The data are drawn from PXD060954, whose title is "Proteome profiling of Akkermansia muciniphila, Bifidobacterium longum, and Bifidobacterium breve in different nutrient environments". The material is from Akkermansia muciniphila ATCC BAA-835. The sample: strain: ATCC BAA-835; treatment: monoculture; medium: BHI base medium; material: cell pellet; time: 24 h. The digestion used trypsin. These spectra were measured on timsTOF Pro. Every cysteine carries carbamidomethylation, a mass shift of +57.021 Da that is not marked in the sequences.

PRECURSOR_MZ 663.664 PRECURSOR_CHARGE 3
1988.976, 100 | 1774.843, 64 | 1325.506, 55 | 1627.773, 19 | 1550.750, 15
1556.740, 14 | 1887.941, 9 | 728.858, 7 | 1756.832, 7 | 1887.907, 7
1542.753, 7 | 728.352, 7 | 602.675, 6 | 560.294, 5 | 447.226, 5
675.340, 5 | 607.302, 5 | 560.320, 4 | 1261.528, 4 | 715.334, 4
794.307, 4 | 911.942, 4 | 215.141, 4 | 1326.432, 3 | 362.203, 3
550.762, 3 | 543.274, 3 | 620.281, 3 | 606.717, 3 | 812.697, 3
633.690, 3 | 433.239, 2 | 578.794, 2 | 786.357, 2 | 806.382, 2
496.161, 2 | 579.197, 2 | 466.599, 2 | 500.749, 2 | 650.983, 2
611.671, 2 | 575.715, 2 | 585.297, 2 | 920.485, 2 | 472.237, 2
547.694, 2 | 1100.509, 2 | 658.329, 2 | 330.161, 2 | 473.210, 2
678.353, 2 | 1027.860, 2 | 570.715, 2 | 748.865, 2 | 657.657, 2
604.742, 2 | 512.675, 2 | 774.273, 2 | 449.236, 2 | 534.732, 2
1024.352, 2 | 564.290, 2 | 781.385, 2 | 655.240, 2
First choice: TLFATHYHELTDLANSR
Confidence: 99%
Competing matches: none in contention
Modifications: none; Elemental formula: C88H133N25O28; Share of listed intensity explained: 61%; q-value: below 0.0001; Precursor neutral mass: 1987.970 Da; Residues the ladder does not order: H6-E9, A14-R17
Explained peaks:
1988.976, 100 = parent | 1774.843, 64 = y15 | 1325.506, 55 = unassigned | 1627.773, 19 = y14 | 1550.750, 15 = unassigned
1556.740, 14 = y13 | 1887.941, 9 = y16 | 728.858, 7 = y12 2+ isotope | 1756.832, 7 = y15-H2O | 1887.907, 7 = unassigned
1542.753, 7 = b13 | 728.352, 7 = y12 2+ | 602.675, 6 = unassigned | 560.294, 5 = unassigned | 447.226, 5 = y4
675.340, 5 = y6 | 607.302, 5 = b10 2+ | 560.320, 4 = y5 | 1261.528, 4 = unassigned | 715.334, 4 = b12 2+
794.307, 4 = unassigned | 911.942, 4 = unassigned | 215.141, 4 = b2 | 1326.432, 3 = unassigned | 362.203, 3 = b3
550.762, 3 = b9 2+ | 543.274, 3 = unassigned | 620.281, 3 = unassigned | 606.717, 3 = unassigned | 812.697, 3 = unassigned
633.690, 3 = unassigned | 433.239, 2 = b4 | 578.794, 2 = unassigned | 786.357, 2 = unassigned | 806.382, 2 = unassigned
496.161, 2 = unassigned | 579.197, 2 = unassigned | 466.599, 2 = unassigned | 500.749, 2 = y9-H2O 2+ | 650.983, 2 = unassigned
611.671, 2 = unassigned | 575.715, 2 = unassigned | 585.297, 2 = unassigned | 920.485, 2 = unassigned | 472.237, 2 = unassigned
547.694, 2 = unassigned | 1100.509, 2 = b9 | 658.329, 2 = unassigned | 330.161, 2 = unassigned | 473.210, 2 = int. ATHY
678.353, 2 = unassigned | 1027.860, 2 = unassigned | 570.715, 2 = unassigned | 748.865, 2 = unassigned | 657.657, 2 = parent-H2O 3+
604.742, 2 = unassigned | 512.675, 2 = unassigned | 774.273, 2 = unassigned | 449.236, 2 = unassigned | 534.732, 2 = unassigned
1024.352, 2 = unassigned | 564.290, 2 = unassigned | 781.385, 2 = unassigned | 655.240, 2 = unassigned